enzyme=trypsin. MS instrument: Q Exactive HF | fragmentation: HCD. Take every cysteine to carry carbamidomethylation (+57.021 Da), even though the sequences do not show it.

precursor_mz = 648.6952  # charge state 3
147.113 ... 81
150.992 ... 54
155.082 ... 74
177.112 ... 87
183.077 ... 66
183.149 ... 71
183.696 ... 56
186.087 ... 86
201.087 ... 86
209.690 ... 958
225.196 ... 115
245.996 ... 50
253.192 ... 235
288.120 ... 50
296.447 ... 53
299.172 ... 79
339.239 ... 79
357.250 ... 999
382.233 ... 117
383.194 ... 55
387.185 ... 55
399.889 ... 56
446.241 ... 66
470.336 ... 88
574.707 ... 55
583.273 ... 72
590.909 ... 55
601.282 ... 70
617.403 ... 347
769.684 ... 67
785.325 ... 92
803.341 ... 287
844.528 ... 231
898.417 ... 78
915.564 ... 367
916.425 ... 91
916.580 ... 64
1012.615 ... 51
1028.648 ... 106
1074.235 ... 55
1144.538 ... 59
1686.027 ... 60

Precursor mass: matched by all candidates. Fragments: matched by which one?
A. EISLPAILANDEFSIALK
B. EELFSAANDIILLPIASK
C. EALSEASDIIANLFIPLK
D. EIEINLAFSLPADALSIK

It's C: EALSEASDIIANLFIPLK. Matching b and y ions: 1 for A, 1 for B, 11 for C and 1 for D.

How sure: 99%
Assignments:
ion	m/z
y1	147.11
b2-H2O	183.08
internal AN	186.09
b2	201.09
internal SEA	288.12
internal IAN	299.17
y3-H2O	339.24
y3	357.25
b4-H2O	383.19
internal ASDI	387.19
internal ANLF	446.24
y4	470.34
b6-H2O	583.27
b6	601.28
y5	617.40
b8-H2O	785.33
b8	803.34
y7	844.53
b9-H2O	898.42
y8	915.56
b9	916.43
y9	1028.65